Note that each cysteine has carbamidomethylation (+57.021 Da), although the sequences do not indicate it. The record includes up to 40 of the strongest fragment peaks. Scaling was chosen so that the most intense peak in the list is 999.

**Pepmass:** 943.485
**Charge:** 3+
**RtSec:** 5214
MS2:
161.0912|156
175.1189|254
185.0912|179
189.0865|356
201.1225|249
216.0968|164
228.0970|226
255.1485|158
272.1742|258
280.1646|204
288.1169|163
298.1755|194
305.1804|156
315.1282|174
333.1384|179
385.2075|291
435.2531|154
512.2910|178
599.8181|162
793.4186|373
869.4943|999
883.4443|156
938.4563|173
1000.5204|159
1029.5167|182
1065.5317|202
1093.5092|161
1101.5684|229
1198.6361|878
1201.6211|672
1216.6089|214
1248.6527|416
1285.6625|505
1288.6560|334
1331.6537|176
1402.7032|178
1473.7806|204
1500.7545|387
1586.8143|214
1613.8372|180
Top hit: STGSPASLASNLEISQSPTMPFLSLHR (probable, 90%)
Chemical formula: C122H198N34O41S
Explained intensity: 57%
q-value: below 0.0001
Measured neutral mass: 2827.433 Da
What each peak is: 161.0912 is a2+ | 175.1189 is y1+ | 185.0912 is internal SP | 189.0865 is b2+ | 201.1225 is internal SL | 216.0968 is internal SQ | 228.0970 is b3-H2O+ | 315.1282 is b4-H2O+ | 333.1384 is b4+ | 435.2531 is y7++ | 512.2910 is y4+ | 599.8181 is y10++ | 869.4943 is y7+ | 1000.5204 is y8+ | 1101.5684 is y9+ | 1198.6361 is y10+ | 1248.6527 is y23++ | 1285.6625 is y11+ | 1500.7545 is y13+ | 1613.8372 is y14+

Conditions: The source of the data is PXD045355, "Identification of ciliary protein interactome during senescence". Derived from Homo sapiens. Conditions of this sample: strain: RPTEC/TERT1; material: renal proximal tubular epithelial cells; genotype: APEX2 only; extract: streptavidin enrichment of biotinylated proteins. Protease: trypsin. Note that the instrument was Q Exactive.